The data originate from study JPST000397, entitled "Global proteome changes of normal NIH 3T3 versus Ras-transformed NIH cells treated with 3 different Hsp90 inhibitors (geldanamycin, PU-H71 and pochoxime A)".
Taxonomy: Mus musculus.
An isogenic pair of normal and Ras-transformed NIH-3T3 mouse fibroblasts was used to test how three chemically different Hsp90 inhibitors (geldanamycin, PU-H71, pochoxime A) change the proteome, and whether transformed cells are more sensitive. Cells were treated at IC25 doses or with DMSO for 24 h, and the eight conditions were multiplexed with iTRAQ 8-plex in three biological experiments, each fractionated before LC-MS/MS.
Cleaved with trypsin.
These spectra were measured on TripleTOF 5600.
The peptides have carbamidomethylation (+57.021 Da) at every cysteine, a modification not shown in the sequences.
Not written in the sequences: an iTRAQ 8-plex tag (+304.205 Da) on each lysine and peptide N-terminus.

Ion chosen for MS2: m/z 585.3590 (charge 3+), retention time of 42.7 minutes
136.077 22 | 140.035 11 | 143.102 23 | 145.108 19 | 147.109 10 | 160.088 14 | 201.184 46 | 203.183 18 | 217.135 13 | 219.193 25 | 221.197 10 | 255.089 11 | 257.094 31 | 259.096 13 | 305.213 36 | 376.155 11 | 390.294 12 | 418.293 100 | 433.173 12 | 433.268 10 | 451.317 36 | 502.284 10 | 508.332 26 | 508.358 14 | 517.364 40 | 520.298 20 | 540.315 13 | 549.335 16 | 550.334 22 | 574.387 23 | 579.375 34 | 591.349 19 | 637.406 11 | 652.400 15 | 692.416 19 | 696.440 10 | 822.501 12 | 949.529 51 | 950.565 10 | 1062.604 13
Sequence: LVGPYDILAGK
Estimated probability: 0.99
Could also be: -
Molecular formula: C68[13C]14H136N18[15N]2O21; Share of listed intensity explained: 47%; Bonds covered: 8 of 10; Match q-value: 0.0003; Observed mass: 1753.055 Da
Assignments: [(451.317, "y1"), (508.332, "y2"), (579.375, "y3"), (418.293, "b1"), (517.364, "b2"), (574.387, "b3"), (949.529, "b6"), (1062.604, "b7"), (390.294, "a1"), (433.173, "int. GPYD"), (136.077, "Y immonium"), (305.213, "intact tag")]